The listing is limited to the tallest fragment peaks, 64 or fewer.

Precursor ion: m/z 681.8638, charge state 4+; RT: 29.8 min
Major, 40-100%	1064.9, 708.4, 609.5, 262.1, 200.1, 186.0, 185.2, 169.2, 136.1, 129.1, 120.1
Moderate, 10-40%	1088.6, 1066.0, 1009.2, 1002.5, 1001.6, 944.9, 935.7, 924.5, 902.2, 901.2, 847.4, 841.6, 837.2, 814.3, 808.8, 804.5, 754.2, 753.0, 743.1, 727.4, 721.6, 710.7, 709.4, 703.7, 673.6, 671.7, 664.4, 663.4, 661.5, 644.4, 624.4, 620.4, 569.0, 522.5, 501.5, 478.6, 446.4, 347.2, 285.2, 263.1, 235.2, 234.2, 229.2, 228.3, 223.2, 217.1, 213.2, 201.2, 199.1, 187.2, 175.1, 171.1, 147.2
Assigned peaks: 147.2 is y1 +K; 234.2 is y2 +S; 347.2 is y3 +L; 446.4 is y4 +V; 609.5 is y5 +Y; 708.4 is y6 +V; 924.5 is y8 +SE; 1064.9 is y19^2; 753.0 is y20^3 +K; 814.3 is y22^3 +LA; 847.4 is y23^3 +V; 186.0 is b2 +GQ; 285.2 is b3 +V; 1088.6 is b11; 901.2 is b17^2; 944.9 is b18^2 +S; 1009.2 is b19^2 +E; 129.1 is y1-18; 217.1 is y2-17; 169.2 is b2-17; 120.1 is immonium F; 136.1 is immonium Y
Likeliest peptide: GQVLAKPGSIHPHTTFESEVYVLSK (prob. 0.99)
Modifications: none
Formula: C124H194N32O37
Error: -0.8 ppm
Backbone bonds with an ion: 13 of 24
Source protein: Elongation factor Tu (tuf, O31297)
Order taken from the database: G1-Q2, L4-A5, P7-H11, P12-E17

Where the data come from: The sample material stems from Buchnera aphidicola str. APS (Acyrthosiphon pisum). Buchnera cells isolated from pea aphids, lysed (lysozyme, EDTA, Triton, DNase), pH 10, 5000g spins, 30,000g pellet in TET buffer; SDS-PAGE bands excised; C18 nanoLC-MS/MS on Orbitrap Fusion, HCD; SEQUEST/Proteome Discoverer. Sample conditions: strain: APS (symbiont of Acyrthosiphon pisum); material: Buchnera cells isolated from pea aphids; host: Acyrthosiphon pisum line LSR1, 4th instar. Digested with trypsin. Instrument used: Orbitrap Fusion. Fragment masses are of low resolution, good to about 0.5 m/z.